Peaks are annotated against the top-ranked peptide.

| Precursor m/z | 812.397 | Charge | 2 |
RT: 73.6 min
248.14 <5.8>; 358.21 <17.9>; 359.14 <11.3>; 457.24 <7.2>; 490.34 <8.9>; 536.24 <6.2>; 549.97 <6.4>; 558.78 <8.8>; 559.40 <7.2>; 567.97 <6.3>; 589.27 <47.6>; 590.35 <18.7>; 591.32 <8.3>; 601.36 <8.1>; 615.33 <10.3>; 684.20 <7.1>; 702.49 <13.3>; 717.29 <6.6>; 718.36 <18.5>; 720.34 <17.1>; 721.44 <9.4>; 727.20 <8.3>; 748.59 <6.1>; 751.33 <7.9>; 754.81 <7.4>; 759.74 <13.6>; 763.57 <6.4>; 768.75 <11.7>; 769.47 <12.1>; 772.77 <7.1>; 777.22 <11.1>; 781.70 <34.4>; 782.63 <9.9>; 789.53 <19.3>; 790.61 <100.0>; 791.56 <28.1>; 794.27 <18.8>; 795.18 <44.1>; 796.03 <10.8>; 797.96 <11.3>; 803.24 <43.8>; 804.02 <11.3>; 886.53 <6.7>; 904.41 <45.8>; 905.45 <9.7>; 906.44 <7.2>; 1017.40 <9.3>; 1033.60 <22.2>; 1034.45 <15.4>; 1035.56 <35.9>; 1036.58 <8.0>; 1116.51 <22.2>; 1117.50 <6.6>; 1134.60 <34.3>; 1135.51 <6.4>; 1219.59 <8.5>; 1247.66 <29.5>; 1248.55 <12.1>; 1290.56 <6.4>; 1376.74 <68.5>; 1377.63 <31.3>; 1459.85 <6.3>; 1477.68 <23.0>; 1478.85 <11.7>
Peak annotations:
y2+ +TK: 248.14
y4+ +LE: 490.34
y6+ +ET: 720.34
y9+ +EAD: 1035.56
b4+: 589.27
b5+ +E: 718.36
b6+ +A: 789.53
b7+ +D: 904.41
b8+ +E: 1033.60
b9+ +T: 1134.60
b9++: 567.97
b10+ +L: 1247.66
b11+ +E: 1376.74
b12+ +T: 1477.68
y6-H2O+: 702.49
b3-NH3+: 457.24
b7-H2O+: 886.53
b9-H2O+: 1116.51
b12-H2O+: 1459.85
p-H2O++: 803.24
b4+ M+1: 590.35
y6+ M+1: 721.44
b7+ M+1: 905.45
b8+ M+1: 1034.45
y9+ M+1: 1036.58
b9+ M+1: 1135.51
b10+ M+1: 1248.55
b11+ M+1: 1377.63
b12+ M+1: 1478.85
Candidate: [Carbamidomethyl]-RLFDEADETLETK, 0.65; else other, 0.35

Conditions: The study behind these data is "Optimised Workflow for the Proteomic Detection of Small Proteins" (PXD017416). Sampled organism(s): Bacillus subtilis subsp. subtilis str. 168. The digest was prepared with trypsin. The fragmentation method was CID. Low-resolution MS/MS; allow 0.5 m/z on fragment masses.